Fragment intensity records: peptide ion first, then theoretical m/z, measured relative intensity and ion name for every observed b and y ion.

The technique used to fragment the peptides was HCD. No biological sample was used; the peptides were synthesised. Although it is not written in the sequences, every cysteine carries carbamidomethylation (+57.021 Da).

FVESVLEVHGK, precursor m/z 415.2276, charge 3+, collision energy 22
499.269 (1.00) = y9^2
569.304 (0.37) = y5
548.803 (0.37) = y10^2
682.388 (0.34) = y6
247.144 (0.34) = b2
434.748 (0.22) = y8^2
440.262 (0.17) = y4
341.193 (0.14) = y3
341.698 (0.13) = y6^2
147.113 (0.11) = y1
868.489 (0.08) = y8
391.232 (0.06) = y7^2
463.219 (0.06) = b4
204.134 (0.06) = y2
562.287 (0.06) = b5
781.457 (0.05) = y7
376.187 (0.03) = b3
220.634 (0.03) = y4^2

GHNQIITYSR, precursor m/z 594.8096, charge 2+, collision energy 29
195.088 (1.00) = b2
994.532 (0.98) = y8
639.346 (0.48) = y5
880.489 (0.41) = y7
526.262 (0.29) = y4
752.430 (0.27) = y6
309.131 (0.25) = b3
566.299 (0.24) = y9^2
437.189 (0.21) = b4
175.119 (0.19) = y1
550.273 (0.17) = b5
262.151 (0.08) = y2

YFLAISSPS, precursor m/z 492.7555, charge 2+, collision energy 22
203.103 (1.00) = y2
311.139 (0.17) = b2
495.260 (0.15) = b4
290.135 (0.14) = y3
424.223 (0.13) = b3
377.167 (0.06) = y4
608.344 (0.05) = b5

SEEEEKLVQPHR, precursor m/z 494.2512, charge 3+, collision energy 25
632.836 (1.00) = y10^2
409.231 (0.37) = y3
217.082 (0.34) = b2
568.315 (0.17) = y9^2
537.289 (0.14) = y4
503.793 (0.08) = y8^2
845.389 (0.07) = b7
636.358 (0.05) = y5
205.119 (0.05) = y3^2
944.457 (0.05) = b8
697.357 (0.05) = y11^2
346.124 (0.04) = b3
439.272 (0.03) = y7^2
749.442 (0.03) = y6
175.119 (0.03) = y1
536.761 (0.03) = b9^2
472.732 (0.02) = b8^2
604.210 (0.02) = b5
732.305 (0.02) = b6
318.682 (0.02) = y5^2
475.167 (0.01) = b4
1072.516 (0.01) = b9
312.178 (0.01) = y2
269.148 (0.01) = y4^2
423.198 (0.01) = b7^2
877.537 (0.01) = y7
375.224 (0.01) = y6^2
653.817 (0.01) = b11^2

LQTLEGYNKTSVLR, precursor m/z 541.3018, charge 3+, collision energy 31
690.878 (1.00) = y12^2
583.812 (0.28) = y10^2
242.150 (0.27) = b2
640.354 (0.24) = y11^2
519.291 (0.19) = y9^2
575.351 (0.14) = y5
754.907 (0.12) = y13^2
574.801 (0.10) = b10^2
175.119 (0.10) = y1
474.303 (0.08) = y4
1037.574 (0.07) = y9
817.489 (0.06) = y7
1166.616 (0.05) = y10
343.198 (0.05) = b3
524.277 (0.04) = b9^2
703.446 (0.03) = y6
288.203 (0.02) = y2
409.248 (0.02) = y7^2
642.346 (0.02) = b6
387.271 (0.02) = y3
490.780 (0.02) = y8^2

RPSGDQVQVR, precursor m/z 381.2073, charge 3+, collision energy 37
513.242 (1.00) = b5
402.246 (0.73) = y3
175.119 (0.70) = y1
641.300 (0.27) = b6
274.187 (0.26) = y2
398.215 (0.21) = b4
254.161 (0.17) = b2
501.314 (0.17) = y4
341.193 (0.08) = b3